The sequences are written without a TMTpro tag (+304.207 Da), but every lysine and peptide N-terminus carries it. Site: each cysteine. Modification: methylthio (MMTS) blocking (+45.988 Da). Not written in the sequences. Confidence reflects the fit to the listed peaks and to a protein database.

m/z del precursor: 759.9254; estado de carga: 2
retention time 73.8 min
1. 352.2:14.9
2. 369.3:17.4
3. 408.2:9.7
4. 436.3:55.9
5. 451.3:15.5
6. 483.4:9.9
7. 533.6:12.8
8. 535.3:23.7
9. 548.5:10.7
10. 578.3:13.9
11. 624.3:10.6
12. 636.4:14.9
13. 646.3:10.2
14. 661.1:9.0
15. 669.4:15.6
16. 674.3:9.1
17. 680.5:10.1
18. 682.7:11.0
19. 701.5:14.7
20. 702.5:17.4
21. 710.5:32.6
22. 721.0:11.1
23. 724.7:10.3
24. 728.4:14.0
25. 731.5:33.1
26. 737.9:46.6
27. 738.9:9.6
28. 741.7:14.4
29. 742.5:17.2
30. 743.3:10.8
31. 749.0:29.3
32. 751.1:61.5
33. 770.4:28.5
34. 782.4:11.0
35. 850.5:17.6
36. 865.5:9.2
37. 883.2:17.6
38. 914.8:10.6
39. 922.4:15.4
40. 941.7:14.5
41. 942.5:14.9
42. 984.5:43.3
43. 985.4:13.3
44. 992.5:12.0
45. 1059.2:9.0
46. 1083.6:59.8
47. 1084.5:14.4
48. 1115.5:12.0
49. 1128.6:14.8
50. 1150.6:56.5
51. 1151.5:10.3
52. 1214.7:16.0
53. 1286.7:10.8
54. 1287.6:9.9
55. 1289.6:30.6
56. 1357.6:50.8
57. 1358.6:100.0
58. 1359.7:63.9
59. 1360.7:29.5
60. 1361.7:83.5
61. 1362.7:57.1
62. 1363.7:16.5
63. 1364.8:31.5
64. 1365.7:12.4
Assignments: 352.2 = y3-NH3, 369.3 = y3, 408.2 = a1, 436.3 = b1, 483.4 = y4, 535.3 = b2, 636.4 = b3, 669.4 = y5, 731.5 = b4-H2O, 751.1 = p-H2O²⁺, 770.4 = y6, 850.5 = b5, 984.5 = y8, 985.4 = y8 isotope, 1083.6 = y9, 1084.5 = y9 isotope, 1150.6 = b7, 1151.5 = b7 isotope
Peptide matches:
* MVTLTWNPPR [confident]
Modifications: only the fixed ones
Chemical formula: C63[13C]7H112N16[15N]2O17S
Calculated monoisotopic mass: 1517.8349 Da
Precursor mass error: +0.9 ppm
Intensity explained: 33%
Backbone bonds with an ion: 7 of 9
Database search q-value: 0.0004
Organism: Homo sapiens
Measured neutral mass: 1517.836 Da

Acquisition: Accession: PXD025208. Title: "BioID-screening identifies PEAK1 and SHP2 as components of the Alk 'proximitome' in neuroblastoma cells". Sample from Homo sapiens. Sample details: strain: neuroblastoma cell line expressing inducible ALK-BirA*; material: cells; extract: streptavidin pull-down of biotinylated proteins. Digestion of the proteins employed trypsin. Acquired on Orbitrap Fusion Lumos with CID. Low-resolution MS/MS; allow 0.5 m/z on fragment masses.